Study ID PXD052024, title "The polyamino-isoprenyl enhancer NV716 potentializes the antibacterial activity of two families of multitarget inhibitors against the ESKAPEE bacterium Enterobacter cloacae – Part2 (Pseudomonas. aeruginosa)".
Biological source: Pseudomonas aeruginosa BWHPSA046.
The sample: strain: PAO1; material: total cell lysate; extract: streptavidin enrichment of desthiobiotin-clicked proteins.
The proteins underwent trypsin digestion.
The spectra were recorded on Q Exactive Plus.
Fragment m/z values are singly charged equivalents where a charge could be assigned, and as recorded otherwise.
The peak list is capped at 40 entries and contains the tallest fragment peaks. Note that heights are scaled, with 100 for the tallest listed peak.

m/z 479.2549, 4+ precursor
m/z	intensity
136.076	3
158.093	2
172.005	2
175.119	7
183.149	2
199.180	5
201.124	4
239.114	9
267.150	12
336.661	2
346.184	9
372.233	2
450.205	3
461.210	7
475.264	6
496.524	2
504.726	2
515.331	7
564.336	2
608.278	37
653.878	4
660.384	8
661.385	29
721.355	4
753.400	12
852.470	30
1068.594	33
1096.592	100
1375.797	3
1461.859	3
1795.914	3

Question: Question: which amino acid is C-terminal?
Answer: Arginine, symbol R.

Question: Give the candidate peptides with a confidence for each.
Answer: RLDRPDVPFPLFDNGR (0.99)

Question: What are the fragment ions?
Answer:
* 175.119 = y1
* 346.184 = y3
* 461.210 = y4
* 608.278 = y5
* 721.355 = y6
* 753.400 = b6
* 852.470 = b7
* 475.264 = b8++
* 1096.592 = b9
* 158.093 = y1-NH3
* 1068.594 = a9

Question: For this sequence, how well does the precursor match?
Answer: From the calculated m/z, 479.2550, an error of -0.1 ppm follows.

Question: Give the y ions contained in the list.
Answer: y1, y3, y4, y5 and y6.

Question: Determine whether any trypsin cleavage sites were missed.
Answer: 1, C-terminal to R1.

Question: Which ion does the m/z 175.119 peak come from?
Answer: The signal at m/z 175.119 corresponds to y1, namely the last residue (R), charge 1+.